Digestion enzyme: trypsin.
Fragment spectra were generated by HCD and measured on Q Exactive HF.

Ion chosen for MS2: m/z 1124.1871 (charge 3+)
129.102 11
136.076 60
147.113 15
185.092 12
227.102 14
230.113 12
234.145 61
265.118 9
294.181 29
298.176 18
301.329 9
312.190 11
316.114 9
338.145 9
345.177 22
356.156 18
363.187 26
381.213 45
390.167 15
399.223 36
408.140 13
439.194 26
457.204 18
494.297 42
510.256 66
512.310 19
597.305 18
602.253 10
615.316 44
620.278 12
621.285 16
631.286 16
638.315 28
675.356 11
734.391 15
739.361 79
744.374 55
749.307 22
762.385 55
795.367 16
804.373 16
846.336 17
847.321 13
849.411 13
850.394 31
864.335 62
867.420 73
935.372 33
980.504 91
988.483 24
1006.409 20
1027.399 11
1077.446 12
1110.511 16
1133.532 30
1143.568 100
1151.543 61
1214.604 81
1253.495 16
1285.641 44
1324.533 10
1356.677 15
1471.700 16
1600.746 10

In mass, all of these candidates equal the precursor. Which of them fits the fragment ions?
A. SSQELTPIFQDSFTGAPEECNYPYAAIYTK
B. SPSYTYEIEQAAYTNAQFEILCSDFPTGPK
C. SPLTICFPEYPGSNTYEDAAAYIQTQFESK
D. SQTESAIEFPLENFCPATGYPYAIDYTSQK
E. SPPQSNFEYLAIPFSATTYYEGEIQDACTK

Candidate C: SPLTICFPEYPGSNTYEDAAAYIQTQFESK.

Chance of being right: 0.99
Interpreted peaks:
147.113	y1
234.145	y2
363.187	y3
510.256	y4
638.315	y5
739.361	y6
867.420	y7
980.504	y8
1143.568	y9
1214.604	y10
1285.641	y11
1356.677	y12
1471.700	y13
1600.746	y14
1110.511	y20^2
185.092	b2
298.176	b3
399.223	b4
512.310	b5
615.316	b6
762.385	b7
988.483	b9
1151.543	b10
129.102	y1-H2O
345.177	y3-H2O
621.285	y5-NH3
849.411	y7-H2O
850.394	y7-NH3
381.213	b4-H2O
494.297	b5-H2O
597.305	b6-H2O
744.374	b7-H2O
1133.532	b10-H2O
734.391	a7
227.102	internal PE
230.113	internal QT
265.118	internal TY
294.181	internal PLT-H2O
312.190	internal PLT
316.114	internal EDA
356.156	internal PGSN
390.167	internal PEY
408.140	internal YED
457.204	internal PGSNT
675.356	internal PLTICF
136.076	imm Y